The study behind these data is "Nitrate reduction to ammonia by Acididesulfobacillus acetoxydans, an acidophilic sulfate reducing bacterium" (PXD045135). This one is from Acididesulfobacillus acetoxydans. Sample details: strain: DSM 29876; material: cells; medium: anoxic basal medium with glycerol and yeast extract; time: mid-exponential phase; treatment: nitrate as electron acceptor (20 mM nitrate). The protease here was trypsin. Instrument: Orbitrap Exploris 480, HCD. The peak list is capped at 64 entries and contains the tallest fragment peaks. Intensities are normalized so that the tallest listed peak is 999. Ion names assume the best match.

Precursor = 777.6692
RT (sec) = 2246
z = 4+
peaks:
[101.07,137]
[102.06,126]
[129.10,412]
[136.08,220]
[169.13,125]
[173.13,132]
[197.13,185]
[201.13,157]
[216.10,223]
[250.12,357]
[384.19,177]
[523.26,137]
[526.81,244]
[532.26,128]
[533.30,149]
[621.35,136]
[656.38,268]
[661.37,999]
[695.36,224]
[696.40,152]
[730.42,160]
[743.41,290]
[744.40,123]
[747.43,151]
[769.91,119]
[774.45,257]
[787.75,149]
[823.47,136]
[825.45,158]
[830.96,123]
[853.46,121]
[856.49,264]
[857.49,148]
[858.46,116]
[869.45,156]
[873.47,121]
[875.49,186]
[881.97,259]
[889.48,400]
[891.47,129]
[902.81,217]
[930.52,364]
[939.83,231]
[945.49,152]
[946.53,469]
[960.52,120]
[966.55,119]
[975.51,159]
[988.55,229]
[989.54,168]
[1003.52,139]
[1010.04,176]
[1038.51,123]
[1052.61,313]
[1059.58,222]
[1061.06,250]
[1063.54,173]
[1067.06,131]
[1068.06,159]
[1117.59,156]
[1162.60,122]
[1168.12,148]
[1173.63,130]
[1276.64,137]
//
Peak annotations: y5 661.37, y6 774.45, y7 889.48, y8 988.55, y9 1117.59, y23+++ 902.81, b2 216.10, b8 853.46, b10++ 533.30, b17++ 930.52, b4-H2O 384.19, a8 825.45, imm(Q) 101.07, imm(E) 102.06
Sequence: SQSVKPPELVIKPVQNDMEVDIPEFLR
Chance of being right: 90%
Chemical formula: C139H227N35O43S
Calculated mass: 3106.6373 Da
Precursor mass error: +3.4 ppm
Intensity explained: 29%
Species: Acididesulfobacillus acetoxydans
Precursor neutral mass: 3106.648 Da
Order not shown by the fragments: S1-Q2, S3-V4, K5-E8, L9-V10, I11-D17, P23-R27
Probable co-eluting peptide: LIKFEYDELEPVLSPAEALR, charge 3, m/z 778.09; its peaks: y6 656.38, y8 856.49, b8 1038.51, y10 1052.61